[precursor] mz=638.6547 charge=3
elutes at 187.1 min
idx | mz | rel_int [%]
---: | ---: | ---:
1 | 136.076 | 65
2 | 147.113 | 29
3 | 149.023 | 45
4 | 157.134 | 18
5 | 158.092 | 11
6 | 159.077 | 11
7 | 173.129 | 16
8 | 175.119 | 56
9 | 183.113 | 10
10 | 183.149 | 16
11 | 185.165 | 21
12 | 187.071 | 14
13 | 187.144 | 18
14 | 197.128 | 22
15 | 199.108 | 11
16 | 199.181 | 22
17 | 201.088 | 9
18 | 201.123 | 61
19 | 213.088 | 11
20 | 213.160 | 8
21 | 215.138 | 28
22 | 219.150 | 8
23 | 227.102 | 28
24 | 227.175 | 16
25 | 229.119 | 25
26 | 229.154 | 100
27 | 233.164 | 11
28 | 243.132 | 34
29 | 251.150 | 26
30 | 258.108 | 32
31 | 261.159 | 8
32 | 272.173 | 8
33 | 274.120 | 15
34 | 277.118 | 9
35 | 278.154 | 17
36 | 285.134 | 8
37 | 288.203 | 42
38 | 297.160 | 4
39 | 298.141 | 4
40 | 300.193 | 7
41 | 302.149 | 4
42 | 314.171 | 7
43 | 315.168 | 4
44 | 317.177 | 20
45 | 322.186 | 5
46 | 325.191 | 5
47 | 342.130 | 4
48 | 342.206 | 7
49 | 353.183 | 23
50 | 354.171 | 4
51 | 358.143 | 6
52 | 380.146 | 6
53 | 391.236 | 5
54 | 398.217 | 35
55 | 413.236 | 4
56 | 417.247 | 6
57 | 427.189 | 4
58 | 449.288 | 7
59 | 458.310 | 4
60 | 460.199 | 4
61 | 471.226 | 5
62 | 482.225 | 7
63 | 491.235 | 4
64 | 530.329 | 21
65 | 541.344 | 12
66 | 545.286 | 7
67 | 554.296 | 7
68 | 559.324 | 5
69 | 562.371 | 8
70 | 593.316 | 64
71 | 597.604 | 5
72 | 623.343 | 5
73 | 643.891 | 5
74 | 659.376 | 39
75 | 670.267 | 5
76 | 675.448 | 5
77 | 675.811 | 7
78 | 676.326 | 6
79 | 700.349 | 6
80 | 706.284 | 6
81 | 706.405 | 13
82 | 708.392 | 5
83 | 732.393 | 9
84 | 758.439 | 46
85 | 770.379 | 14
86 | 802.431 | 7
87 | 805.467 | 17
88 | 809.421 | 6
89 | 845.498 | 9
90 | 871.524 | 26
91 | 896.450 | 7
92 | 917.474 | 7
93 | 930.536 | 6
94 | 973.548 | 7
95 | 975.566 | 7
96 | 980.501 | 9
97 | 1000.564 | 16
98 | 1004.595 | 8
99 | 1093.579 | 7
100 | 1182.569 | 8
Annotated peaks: 175.119: y1+; 288.203: y2+; 417.247: y3+; 530.329: y4+; 659.376: y5+; 758.439: y6+; 871.524: y7+; 1000.564: y8+; 187.071: b2+; 258.108: b3+; 670.267: b7+; 158.092: y1-NH3+; 159.077: a2+; 342.130: internal DPE; 358.143: internal PEM; 471.226: internal PEML
Interpretation: ADAADPEMLELVELEIR
ID confidence: 99%
Precursor mass error: -1.5 ppm; Neutral mass: 1912.942 Da

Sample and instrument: The sample was sourced from Schistosoma mansoni. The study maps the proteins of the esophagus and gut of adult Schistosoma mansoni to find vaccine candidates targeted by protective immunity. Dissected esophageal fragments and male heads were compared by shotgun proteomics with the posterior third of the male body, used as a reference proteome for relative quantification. Experimental condition: material: male posterior third (back end); time: adult, 45 days after mouse infection; sex: male. The peptides come from proteins digested with trypsin.